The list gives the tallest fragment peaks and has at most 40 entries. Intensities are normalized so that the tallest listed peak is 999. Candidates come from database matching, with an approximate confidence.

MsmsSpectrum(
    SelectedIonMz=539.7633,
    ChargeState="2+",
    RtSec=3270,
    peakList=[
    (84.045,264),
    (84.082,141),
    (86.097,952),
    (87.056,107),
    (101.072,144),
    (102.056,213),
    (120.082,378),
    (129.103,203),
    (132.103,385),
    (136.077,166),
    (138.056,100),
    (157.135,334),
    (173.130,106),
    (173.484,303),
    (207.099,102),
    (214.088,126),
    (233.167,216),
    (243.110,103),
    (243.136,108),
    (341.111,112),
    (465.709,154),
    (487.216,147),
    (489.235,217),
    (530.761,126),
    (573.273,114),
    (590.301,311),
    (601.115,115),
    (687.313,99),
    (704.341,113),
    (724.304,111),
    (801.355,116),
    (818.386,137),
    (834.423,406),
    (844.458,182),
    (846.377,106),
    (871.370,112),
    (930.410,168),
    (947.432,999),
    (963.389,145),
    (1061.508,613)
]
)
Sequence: ALQNYNNEL
Match probability: 90%
Other candidates: FAAVNSNNEI (5%)
Modifications: none | Molecular formula: C46H71N13O17 | Theoretical neutral mass: 1077.5091 Da | Mass error: +2.7 ppm | Share of listed intensity explained: 57% | Bond coverage: 4 of 8 | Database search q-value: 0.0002 | Source protein: Microtubule nucleation factor SSNA1 (SSNA1, O43805) | Protein's organism: Homo sapiens | Order not shown by the fragments: A1-Y5
Fragment annotation for the first candidate: y(1) at 132.103, y(4) at 489.235, b(5) at 590.301, b(6) at 704.341, b(7) at 818.386, b(8) at 947.432, y(2)-H2O at 243.136, b(5)-NH3 at 573.273, b(6)-NH3 at 687.313, b(7)-NH3 at 801.355, b(8)-NH3 at 930.410, a(2) at 157.135, prec-H2O²⁺ at 530.761, internal QN at 243.110, imm E-H2O at 84.045, imm L/I at 86.097, imm N at 87.056, imm Q at 101.072, imm E at 102.056, imm Y at 136.077

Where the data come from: Species: Homo sapiens. A protease was not used on the sample before the peptides were measured. Measured on Orbitrap Fusion.